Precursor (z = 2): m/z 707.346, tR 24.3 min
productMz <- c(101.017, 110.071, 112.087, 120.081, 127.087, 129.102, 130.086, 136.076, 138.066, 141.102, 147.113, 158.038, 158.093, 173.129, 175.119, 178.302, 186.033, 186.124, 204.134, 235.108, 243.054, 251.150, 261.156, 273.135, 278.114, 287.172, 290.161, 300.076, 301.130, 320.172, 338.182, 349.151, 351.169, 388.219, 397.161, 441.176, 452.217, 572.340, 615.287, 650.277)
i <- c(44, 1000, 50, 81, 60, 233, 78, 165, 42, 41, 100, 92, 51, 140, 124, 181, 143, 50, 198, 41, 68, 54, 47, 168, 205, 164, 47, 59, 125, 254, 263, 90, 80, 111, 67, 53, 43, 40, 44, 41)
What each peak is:
| m/z | ion |
|---|---|
| 147.113 | y1 |
| 204.134 | y2 |
| 351.169 | y3 |
| 452.217 | y4 |
| 338.182 | b3 |
| 615.287 | b5 |
| 129.102 | y1-H2O |
| 130.086 | y1-NH3 |
| 186.124 | y2-H2O |
| 287.172 | y3-CH4SO |
| 388.219 | y4-CH4SO |
| 572.340 | y6-CH4SO |
| 320.172 | b3-H2O |
| 173.129 | a2 |
| 235.108 | internal YA |
| 251.150 | internal LH |
| 273.135 | internal HY-CO |
| 278.114 | internal YN |
| 301.130 | internal HY |
| 349.151 | internal NYA |
| 441.176 | internal YNY |
| 110.071 | imm(H) |
| 136.076 | imm(Y) |
Matches: {"SLHYNYALTM[Oxidation]GK": "confident"}
Modifications: oxidation on M10; Elemental formula: C63H96N16O19S; Theoretical neutral mass: 1412.6758 Da; Stretches of unproven order: S1-H3, Y4-N5, Y6-L8

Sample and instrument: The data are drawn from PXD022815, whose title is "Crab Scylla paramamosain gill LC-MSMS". This one is from Scylla paramamosain. Digestion enzyme: trypsin. For these measurements the instrument was Orbitrap Fusion Lumos and fragmentation was done by HCD.